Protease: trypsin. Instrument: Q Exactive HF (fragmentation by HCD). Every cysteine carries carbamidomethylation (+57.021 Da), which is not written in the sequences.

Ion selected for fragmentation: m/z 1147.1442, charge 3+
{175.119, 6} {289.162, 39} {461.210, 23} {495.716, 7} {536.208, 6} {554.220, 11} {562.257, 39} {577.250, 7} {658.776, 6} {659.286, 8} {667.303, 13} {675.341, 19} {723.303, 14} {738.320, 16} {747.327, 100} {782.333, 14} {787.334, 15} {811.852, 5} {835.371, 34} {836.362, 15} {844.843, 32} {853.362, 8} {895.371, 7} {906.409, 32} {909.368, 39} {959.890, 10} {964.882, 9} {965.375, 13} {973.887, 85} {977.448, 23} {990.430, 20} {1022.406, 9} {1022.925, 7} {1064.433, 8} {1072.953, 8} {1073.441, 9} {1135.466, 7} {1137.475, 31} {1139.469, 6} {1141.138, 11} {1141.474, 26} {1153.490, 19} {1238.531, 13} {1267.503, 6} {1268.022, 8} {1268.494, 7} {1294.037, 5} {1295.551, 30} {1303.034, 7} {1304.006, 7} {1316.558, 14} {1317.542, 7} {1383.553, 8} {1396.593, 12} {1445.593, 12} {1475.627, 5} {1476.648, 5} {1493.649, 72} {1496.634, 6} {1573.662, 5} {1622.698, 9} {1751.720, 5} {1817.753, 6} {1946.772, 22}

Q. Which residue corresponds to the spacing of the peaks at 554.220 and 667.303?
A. Spacing 113.083 -> leucine or isoleucine (L/I), residue mass 113.084.

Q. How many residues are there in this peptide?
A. 30 amino acid residues.

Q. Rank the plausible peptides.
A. {"AEESHIDAHYYEQDEEPTGTCAACITGDNR": "secure, 99%"}

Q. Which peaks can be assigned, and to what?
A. [(175.119, "y1"), (289.162, "y2"), (461.210, "y4"), (495.716, "b9(2+)"), (536.208, "b5-H2O"), (554.220, "b5"), (562.257, "y5"), (577.250, "b10(2+)"), (658.776, "b11(2+)"), (667.303, "b6"), (675.341, "y6"), (723.303, "b12(2+)"), (738.320, "y14-H2O(2+)"), (747.327, "y14(2+)"), (782.333, "b7"), (787.334, "b13(2+)"), (811.852, "y15(2+)"), (835.371, "y7"), (844.843, "b14(2+)"), (853.362, "b8"), (906.409, "y8"), (909.368, "b15(2+)"), (964.882, "b16-H2O(2+)"), (965.375, "b16-NH3(2+)"), (973.887, "b16(2+)"), (977.448, "y9"), (990.430, "b9"), (1022.406, "b17(2+)"), (1064.433, "b18-NH3(2+)"), (1072.953, "b18(2+)"), (1135.466, "b10-H2O"), (1137.475, "y10"), (1141.138, "prec-H2O(3+)"), (1141.474, "prec-NH3(3+)"), (1153.490, "b10"), (1238.531, "y11"), (1267.503, "b22(2+)"), (1294.037, "y22(2+)"), (1295.551, "y12"), (1303.034, "b23(2+)"), (1316.558, "b11"), (1396.593, "y13"), (1445.593, "b12"), (1475.627, "y14-H2O"), (1493.649, "y14"), (1573.662, "b13"), (1622.698, "y15"), (1751.720, "y16"), (1946.772, "b16")]

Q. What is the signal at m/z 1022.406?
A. You are looking at b17(2+) at m/z 1022.406, which corresponds to the first 17 residues (AEESHIDAHYYEQDEEP), charge 2+.

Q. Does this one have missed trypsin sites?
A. None present.

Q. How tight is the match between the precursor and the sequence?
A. The m/z calculates to 1147.1406, so the error is +3.1 ppm.

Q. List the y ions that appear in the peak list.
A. y1, y2, y4, y5, y6, y7, y8, y9, y10, y11, y12, y13, y14, y15, y16 and y22.